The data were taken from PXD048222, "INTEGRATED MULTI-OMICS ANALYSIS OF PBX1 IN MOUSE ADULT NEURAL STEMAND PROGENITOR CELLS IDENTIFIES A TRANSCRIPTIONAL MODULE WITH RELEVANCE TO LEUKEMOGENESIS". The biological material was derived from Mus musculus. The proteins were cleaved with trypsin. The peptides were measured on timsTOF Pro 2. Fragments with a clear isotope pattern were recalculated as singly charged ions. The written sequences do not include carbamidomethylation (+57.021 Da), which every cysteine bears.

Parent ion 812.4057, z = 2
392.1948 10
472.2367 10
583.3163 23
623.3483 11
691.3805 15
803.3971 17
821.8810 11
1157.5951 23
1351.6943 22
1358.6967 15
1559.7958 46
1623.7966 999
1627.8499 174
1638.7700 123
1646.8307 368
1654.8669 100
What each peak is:
y5: 583.3163
y10-CH4SO: 1157.5951
b5-H2O: 472.2367
precursor-H2O++: 803.3971
precursor: 1623.7966
Putative IDs:
  SLTTSQYLM(ox)HEVAK, 0.60
Neutral mass: 1622.797 Da